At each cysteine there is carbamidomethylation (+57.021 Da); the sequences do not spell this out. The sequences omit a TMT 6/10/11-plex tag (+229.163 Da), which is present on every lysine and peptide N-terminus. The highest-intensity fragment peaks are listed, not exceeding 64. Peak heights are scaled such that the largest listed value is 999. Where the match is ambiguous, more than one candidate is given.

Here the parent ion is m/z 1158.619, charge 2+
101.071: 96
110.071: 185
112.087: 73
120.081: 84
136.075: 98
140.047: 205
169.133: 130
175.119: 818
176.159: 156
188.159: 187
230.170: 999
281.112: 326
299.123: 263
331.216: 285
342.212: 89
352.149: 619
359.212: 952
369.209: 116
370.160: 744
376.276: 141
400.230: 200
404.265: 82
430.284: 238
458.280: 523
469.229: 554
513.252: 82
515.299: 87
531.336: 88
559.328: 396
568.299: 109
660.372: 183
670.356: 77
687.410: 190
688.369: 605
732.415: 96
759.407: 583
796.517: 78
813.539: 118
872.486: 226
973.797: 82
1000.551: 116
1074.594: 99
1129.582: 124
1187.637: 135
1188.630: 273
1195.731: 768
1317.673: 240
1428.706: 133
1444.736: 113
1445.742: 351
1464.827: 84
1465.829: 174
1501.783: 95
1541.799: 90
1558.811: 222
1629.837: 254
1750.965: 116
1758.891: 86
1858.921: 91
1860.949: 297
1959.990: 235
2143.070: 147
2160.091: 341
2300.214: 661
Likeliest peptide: EVTEALQENSLGELNTALR (99%)
Mods: only the fixed ones
Elemental formula: C95[13C]4H167N26[15N]O36
Bonds covered: 10 of 18
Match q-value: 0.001
Protein: Dynein heavy chain 1, axonemal (NEMVEDRAFT_v1g60046, A7S0X9)
Organism: Nematostella vectensis
Order not fixed by the main ion series: N9-E13, L14-L18
Peak assignments: 230.170 = cleaved tag, 359.212 = b1, 175.119 = y1, 688.369 = b4, 759.407 = b5, 458.280 = b2, 559.328 = b3, 331.216 = a1, 430.284 = a2, 872.486 = b6, 687.410 = y6, 660.372 = a4, 1187.637 = y11, 1129.582 = b8, 1000.551 = b7, 1444.736 = y13, 101.071 = immonium Q, 342.212 = y3-NH3, 531.336 = a3, 670.356 = b4-H2O, 112.087 = immonium R-NH3

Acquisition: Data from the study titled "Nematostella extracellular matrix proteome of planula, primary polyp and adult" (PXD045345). This sample is of Nematostella vectensis origin. Recorded for this sample: material: decellularized mesoglea (extracellular matrix). Cleavage enzyme: trypsin. Run on Q Exactive.